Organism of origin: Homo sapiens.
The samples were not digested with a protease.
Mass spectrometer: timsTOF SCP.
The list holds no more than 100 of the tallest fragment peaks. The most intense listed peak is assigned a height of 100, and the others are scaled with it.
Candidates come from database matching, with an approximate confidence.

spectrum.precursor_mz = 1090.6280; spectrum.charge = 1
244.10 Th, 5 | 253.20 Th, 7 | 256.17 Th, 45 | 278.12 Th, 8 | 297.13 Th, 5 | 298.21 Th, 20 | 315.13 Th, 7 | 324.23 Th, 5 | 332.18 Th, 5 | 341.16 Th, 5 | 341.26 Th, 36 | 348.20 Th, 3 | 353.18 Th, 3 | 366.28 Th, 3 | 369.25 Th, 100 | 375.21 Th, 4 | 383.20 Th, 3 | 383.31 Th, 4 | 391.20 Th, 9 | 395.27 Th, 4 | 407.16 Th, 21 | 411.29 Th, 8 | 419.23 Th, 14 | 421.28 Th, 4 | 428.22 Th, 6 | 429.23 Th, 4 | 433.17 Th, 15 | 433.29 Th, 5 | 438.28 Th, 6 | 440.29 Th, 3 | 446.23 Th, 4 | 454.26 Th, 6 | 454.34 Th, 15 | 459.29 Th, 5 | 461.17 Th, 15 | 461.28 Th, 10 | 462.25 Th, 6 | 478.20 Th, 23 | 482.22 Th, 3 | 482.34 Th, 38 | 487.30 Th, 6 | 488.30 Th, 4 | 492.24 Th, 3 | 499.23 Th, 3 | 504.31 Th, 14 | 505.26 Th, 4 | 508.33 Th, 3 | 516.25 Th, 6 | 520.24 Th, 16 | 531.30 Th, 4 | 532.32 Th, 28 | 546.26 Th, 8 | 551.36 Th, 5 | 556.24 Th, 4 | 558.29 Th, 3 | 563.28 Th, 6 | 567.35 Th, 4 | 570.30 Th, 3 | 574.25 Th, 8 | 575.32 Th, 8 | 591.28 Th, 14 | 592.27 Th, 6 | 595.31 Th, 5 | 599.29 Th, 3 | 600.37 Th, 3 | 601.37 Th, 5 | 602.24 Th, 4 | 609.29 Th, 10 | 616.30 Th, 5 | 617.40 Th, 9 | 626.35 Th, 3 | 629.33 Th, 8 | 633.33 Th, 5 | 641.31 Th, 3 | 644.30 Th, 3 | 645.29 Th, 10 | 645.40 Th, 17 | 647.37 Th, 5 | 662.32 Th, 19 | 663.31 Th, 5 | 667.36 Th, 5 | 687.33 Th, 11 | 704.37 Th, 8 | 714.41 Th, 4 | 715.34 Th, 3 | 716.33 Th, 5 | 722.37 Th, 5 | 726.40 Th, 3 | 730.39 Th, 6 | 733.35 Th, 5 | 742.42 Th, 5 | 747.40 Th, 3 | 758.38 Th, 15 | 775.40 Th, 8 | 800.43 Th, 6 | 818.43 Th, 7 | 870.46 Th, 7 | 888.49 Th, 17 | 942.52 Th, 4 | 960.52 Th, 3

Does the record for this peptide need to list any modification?
No modifications to list.

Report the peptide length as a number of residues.
Number of residues: 10.

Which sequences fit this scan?
ALALIYNEAL
Certainty: 0.99
Next best: none in contention

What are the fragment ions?
256.17 is b3, 298.21 is int LAL, 315.13 is int NEA, 332.18 is y3, 341.26 is a4, 369.25 is b4, 391.20 is int IYN, 407.16 is int YNE, 411.29 is int LALI, 428.22 is y4-18, 446.23 is y4, 454.34 is a5, 461.28 is int ALIY, 478.20 is int YNEA, 482.34 is b5, 520.24 is int IYNE, 591.28 is y5-18, 592.27 is y5-17, 609.29 is y5, 617.40 is a6, 645.40 is b6, 704.37 is y6-18, 722.37 is y6, 742.42 is b7-17, 818.43 is y7-17, 870.46 is b8-18, 888.49 is b8, 942.52 is b9-17

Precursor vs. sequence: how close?
Error in ppm: +12.6 (calculated m/z 1090.6143).

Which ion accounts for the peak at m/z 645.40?
m/z 645.40: b6, the first 6 residues (ALALIY), charge 1+.

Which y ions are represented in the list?
y3, y4, y5 and y6.